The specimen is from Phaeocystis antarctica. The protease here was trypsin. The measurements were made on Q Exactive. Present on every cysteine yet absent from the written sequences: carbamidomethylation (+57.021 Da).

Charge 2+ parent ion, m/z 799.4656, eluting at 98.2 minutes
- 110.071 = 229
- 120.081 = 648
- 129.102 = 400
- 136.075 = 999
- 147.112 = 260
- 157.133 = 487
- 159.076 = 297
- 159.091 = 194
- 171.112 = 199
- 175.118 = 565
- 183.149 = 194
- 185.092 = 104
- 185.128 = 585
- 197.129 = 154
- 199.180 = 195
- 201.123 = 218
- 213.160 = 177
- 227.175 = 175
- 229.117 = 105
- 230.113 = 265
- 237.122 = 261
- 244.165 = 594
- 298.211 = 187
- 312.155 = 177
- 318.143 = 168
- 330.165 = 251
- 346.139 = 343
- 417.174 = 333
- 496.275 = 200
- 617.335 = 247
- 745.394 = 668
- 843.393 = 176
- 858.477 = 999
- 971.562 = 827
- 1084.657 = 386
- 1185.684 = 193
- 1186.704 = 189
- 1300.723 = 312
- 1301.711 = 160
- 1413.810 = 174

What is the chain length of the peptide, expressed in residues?
14 residues in total.

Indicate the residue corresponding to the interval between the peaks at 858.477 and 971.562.
Observed 113.085, residue mass 113.084, matched to leucine or isoleucine (L/I).

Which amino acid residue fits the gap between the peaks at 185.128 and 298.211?
A gap of 113.083 fits leucine or isoleucine (L/I), residue mass 113.084.

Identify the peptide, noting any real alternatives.
ALLDTLLLQNNLTR [0.99]

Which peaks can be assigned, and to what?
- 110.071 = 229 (unassigned)
- 120.081 = 648 (unassigned)
- 129.102 = 400 (unassigned)
- 136.075 = 999 (unassigned)
- 147.112 = 260 (unassigned)
- 157.133 = 487 (a2)
- 159.076 = 297 (unassigned)
- 159.091 = 194 (unassigned)
- 171.112 = 199 (unassigned)
- 175.118 = 565 (y1)
- 183.149 = 194 (unassigned)
- 185.092 = 104 (unassigned)
- 185.128 = 585 (b2)
- 197.129 = 154 (unassigned)
- 199.180 = 195 (internal LL-CO)
- 201.123 = 218 (internal LD-CO)
- 213.160 = 177 (unassigned)
- 227.175 = 175 (internal LL)
- 229.117 = 105 (internal LD)
- 230.113 = 265 (unassigned)
- 237.122 = 261 (unassigned)
- 244.165 = 594 (unassigned)
- 298.211 = 187 (b3)
- 312.155 = 177 (internal LDT-H2O)
- 318.143 = 168 (unassigned)
- 330.165 = 251 (internal LDT)
- 346.139 = 343 (unassigned)
- 417.174 = 333 (unassigned)
- 496.275 = 200 (b5-H2O)
- 617.335 = 247 (y5)
- 745.394 = 668 (y6)
- 843.393 = 176 (unassigned)
- 858.477 = 999 (y7)
- 971.562 = 827 (y8)
- 1084.657 = 386 (unassigned)
- 1185.684 = 193 (y10)
- 1186.704 = 189 (unassigned)
- 1300.723 = 312 (y11)
- 1301.711 = 160 (unassigned)
- 1413.810 = 174 (y12)

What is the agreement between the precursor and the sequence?
Theoretical m/z = 799.4672, thus error = -2.0 ppm.

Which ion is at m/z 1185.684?
The annotation at m/z 1185.684 is y10, which stands for the last 10 residues (TLLLQNNLTR), charge 1+.

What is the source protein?
anthranilate phosphoribosyltransferase (PANT1444_LOCUS11811, A0A7S0HR39), residues 22 to 35.